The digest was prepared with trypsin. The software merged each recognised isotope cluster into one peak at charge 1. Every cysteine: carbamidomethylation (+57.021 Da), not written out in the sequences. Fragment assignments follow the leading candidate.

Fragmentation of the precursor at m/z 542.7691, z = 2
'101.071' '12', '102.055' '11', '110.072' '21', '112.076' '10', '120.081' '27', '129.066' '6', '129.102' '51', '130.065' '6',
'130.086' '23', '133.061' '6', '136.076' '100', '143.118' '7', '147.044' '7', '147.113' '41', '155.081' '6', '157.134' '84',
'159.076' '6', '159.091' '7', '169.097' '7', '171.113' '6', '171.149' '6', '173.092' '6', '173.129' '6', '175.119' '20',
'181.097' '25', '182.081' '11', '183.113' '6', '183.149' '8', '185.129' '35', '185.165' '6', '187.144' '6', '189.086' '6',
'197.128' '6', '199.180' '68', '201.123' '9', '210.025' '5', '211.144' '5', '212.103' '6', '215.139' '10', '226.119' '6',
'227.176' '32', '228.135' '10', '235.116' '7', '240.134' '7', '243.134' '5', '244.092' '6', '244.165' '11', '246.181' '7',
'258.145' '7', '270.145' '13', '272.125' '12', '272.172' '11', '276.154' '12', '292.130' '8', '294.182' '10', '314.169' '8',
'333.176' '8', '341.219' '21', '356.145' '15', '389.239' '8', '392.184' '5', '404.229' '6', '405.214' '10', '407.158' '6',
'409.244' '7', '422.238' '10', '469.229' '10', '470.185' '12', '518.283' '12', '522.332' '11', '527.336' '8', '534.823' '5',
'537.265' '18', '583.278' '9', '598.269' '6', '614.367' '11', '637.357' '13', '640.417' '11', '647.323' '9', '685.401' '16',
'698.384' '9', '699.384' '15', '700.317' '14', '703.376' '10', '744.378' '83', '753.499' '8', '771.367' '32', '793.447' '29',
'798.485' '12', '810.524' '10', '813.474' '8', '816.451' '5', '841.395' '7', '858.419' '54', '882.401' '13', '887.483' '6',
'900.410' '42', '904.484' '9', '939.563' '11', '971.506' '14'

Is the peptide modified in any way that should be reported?
Nope.

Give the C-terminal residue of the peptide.
Lysine, written K.

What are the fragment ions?
101.071 Q immonium | 102.055 E immonium | 120.081 F immonium | 129.102 y(1)-H2O+ | 130.086 y(1)-NH3+ | 136.076 Y immonium | 147.113 y(1)+ | 157.134 a(2)+ | 185.129 b(2)+ | 294.182 y(2)+ | 314.169 b(3)+ | 404.229 y(3)-H2O+ | 405.214 y(3)-NH3+ | 407.158 internal YDQ | 422.238 y(3)+ | 537.265 y(4)+ | 700.317 y(5)+ | 771.367 y(6)+ | 882.401 y(7)-H2O+ | 900.410 y(7)+

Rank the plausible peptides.
* ALEAYDQFK, firm, 99%